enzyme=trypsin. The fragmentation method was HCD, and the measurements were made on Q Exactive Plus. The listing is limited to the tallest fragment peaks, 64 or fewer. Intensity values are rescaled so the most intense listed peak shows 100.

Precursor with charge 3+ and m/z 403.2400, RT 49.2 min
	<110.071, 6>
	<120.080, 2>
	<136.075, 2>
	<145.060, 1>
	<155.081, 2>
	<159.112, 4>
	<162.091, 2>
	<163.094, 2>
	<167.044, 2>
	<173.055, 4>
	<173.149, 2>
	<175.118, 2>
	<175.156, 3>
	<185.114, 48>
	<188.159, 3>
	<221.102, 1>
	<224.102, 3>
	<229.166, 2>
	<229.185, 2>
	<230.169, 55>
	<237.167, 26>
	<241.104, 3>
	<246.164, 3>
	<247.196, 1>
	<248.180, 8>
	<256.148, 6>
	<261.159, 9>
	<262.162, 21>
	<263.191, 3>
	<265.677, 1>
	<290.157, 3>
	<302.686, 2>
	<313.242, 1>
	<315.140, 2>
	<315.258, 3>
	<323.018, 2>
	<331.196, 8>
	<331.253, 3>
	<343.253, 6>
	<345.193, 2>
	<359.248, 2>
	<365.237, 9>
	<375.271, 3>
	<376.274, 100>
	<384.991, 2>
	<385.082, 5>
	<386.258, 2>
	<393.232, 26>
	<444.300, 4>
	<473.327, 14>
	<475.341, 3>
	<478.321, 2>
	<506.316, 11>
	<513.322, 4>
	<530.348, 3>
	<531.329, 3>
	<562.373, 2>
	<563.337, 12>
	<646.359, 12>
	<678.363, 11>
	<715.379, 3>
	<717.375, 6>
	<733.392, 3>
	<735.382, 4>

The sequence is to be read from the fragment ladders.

Precursor m/z 403.2400 at 3+ works out to 1206.698 Da neutral mass.

With water plus a proton (19.018) as the starting point, the y ladder from the C-terminus reads:
y1 376.274: +357.256 = K(+229.16)
y2 473.327: +97.053 = P
y3 530.348: +57.021 = G
Gap between the last y ion and the whole peptide (MH+): 677.36 = a gap, not read here

Take a proton (1.007) as the start and read the b series from the N-terminus:
b1 393.232: +392.225 = Y with the terminal +229.16
b2 506.316: +113.084 = L/I
b3 563.337: +57.021 = G
b4 678.363: +115.026 = D
b5 735.382: +57.019 = G
Remaining mass between the last b ion and MH+ - H2O: 454.31 = a mass that would fit K(+229.16) + P

(+229.16)-YLGDGPK(+229.16) matches; calculated mass 1206.701 Da. The steps do not tell L from I, so the letters chosen there are not shown by the ladders.

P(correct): 0.99
Explained peaks: imm(Y) = 136.075, internal-GD-CO = 145.060, internal-GP = 155.081, internal-GD = 173.055, cleaved tag = 230.169, y2++ = 237.167, y3++ = 265.677, y1-NH3 = 359.248, a1 = 365.237, y1 = 376.274, b1 = 393.232, y2 = 473.327, a2 = 478.321, b2 = 506.316, y3-NH3 = 513.322, y3 = 530.348, b3 = 563.337, b4 = 678.363, b5-H2O = 717.375, b5 = 735.382